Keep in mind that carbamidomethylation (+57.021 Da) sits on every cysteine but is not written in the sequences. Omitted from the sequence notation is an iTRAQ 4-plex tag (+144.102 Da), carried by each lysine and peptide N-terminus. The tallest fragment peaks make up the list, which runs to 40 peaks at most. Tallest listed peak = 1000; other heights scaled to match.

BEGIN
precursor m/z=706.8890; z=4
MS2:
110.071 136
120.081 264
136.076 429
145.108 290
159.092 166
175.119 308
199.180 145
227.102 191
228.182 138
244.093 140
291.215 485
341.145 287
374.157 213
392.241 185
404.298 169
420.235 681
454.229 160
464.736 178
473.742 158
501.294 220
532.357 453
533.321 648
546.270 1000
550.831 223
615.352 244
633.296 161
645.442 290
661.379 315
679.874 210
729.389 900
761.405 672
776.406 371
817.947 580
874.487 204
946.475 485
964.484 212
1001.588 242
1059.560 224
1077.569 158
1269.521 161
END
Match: AGFIQDTSLILYEEVKPNLTER
P(correct): 99%
PTMs: only the fixed ones; Chemical formula: C122[13C]6H206N30[15N]2O39; Theoretical neutral mass: 2823.5262 Da; Error: +0.2 ppm; Explained intensity: 65%; Cleavages seen: 14 of 21; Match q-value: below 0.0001; Measured neutral mass: 2823.527 Da
Fragment assignments:
- 729.389: y6
- 420.235: b3
- 761.405: y11++
- 533.321: b4
- 817.947: y12++
- 946.475: b8-H2O
- 136.076: Y immonium
- 776.406: b6
- 661.379: b5
- 175.119: y1
- 145.108: intact tag
- 120.081: F immonium
- 615.352: y9++
- 1001.588: y7
- 1059.560: b9-H2O
- 550.831: y8++
- 501.294: y7++
- 964.484: b8
- 679.874: y10++
- 874.487: y13++
- 392.241: a3
- 1077.569: b9
- 244.093: int QD

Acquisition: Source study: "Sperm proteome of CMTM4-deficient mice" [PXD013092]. Species: Mus musculus. Recorded for this sample: material: sperm; itraq mix: Cmtm4 knockout and wild type. Protein digestion was performed with trypsin. Analysis was carried out on Q Exactive.